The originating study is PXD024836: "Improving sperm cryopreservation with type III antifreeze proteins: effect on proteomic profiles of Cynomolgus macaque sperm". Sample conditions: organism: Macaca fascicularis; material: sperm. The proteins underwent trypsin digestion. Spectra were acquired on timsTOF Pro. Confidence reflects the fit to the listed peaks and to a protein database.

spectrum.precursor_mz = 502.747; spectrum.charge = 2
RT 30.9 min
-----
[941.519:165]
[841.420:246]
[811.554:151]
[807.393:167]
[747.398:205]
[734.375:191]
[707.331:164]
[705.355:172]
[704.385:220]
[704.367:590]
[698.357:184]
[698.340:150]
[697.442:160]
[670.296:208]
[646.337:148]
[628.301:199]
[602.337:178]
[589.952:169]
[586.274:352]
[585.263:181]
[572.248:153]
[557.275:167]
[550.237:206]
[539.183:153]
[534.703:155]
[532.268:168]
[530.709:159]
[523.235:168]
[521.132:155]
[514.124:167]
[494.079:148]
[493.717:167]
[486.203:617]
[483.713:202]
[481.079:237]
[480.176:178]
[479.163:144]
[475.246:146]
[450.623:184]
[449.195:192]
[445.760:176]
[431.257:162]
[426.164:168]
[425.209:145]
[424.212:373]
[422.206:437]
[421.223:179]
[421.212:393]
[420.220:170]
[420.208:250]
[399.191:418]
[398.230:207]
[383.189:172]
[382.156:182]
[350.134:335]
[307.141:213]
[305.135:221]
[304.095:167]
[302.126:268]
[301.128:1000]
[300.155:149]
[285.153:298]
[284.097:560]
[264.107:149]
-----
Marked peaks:
y2 +C(cam)K	307.141
y3 +L	420.220
y6 +GQV	704.367
y7 +H	841.420
y7++	421.223
b2 +YH	301.128
b4 +GQ	486.203
b5 +V	585.263
b6 +L	698.357
a5	557.275
internal GQV	285.153
Likeliest peptide: YHGQVLC(cam)K
Assignment confidence: 95%
Molecular formula: C44H69N13O12S
Bonds covered: 5 of 7
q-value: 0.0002
Order not fixed by the main ion series: G3-Q4, C7-K8